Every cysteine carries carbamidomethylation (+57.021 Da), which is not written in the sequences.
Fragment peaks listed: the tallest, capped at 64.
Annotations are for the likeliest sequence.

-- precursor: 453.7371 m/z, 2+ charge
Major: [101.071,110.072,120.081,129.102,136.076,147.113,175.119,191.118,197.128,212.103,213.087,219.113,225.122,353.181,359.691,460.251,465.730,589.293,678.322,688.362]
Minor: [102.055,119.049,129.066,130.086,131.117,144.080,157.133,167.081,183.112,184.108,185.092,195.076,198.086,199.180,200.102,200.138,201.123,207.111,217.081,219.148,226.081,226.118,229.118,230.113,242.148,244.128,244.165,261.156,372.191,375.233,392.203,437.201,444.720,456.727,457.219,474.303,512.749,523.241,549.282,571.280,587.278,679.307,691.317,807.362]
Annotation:
  147.113 y1
  261.156 y2
  460.251 y4
  589.293 y5
  688.362 y6
  219.113 b2
  129.102 y1-H2O
  130.086 y1-NH3
  244.128 y2-NH3
  372.191 y3-NH3
  571.280 y5-H2O
  191.118 a2
  101.071 immonium Q
  102.055 immonium E
  120.081 immonium F
ID: AFVEAQNK (99%)
PTMs: none
Elemental formula: C40H63N11O13
Monoisotopic mass: 905.4607 Da
Mass error: -1.1 ppm
Intensity explained: 40%
Bond coverage: 5 of 7
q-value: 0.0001
Protein match: Prolyl endopeptidase (Prep, Q9QUR6)
Residues: 41-48
Species: Mus musculus
Measured neutral mass: 905.460 Da

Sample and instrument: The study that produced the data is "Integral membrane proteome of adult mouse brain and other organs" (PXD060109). Biological source: Mus musculus. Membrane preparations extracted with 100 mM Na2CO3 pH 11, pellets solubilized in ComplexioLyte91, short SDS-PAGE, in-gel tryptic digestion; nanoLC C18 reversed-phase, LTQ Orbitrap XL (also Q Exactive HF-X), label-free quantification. The sample was digested using trypsin.